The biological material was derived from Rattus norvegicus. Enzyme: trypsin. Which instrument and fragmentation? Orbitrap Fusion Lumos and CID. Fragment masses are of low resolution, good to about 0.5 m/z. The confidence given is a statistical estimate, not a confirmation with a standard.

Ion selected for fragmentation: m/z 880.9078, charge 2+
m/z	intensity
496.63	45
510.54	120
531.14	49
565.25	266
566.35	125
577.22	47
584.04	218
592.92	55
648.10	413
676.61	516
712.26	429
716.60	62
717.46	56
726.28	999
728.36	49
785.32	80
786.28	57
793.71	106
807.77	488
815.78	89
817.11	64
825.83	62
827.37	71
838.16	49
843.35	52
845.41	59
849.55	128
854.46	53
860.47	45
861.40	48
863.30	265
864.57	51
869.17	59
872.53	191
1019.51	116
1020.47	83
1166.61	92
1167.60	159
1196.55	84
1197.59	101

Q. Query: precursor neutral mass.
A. 1759.801 Da [(m/z − 1.00728) × 2].

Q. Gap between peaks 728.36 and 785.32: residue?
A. Delta = 56.96; match: glycine (G) (residue mass 57.02).

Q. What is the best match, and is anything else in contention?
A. [TMT6plex]-GYDYGPHFQGVYE
P(correct): 99%

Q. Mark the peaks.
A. {"726.28": "b11²⁺", "676.61": "b10²⁺", "807.77": "b12²⁺", "648.10": "b9²⁺", "565.25": "b3", "584.04": "b8²⁺", "566.35": "b3 isotope", "510.54": "b7²⁺", "1019.51": "b7", "1166.61": "b8", "1196.55": "y10", "1020.47": "b7 isotope", "785.32": "b5", "854.46": "a6", "864.57": "b6-H2O", "728.36": "b4", "861.40": "y7-H2O", "577.22": "y5-H2O"}

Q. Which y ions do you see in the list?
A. y10.

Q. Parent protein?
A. Fatty acid synthase (Fasn, P12785), residues 999 to 1011.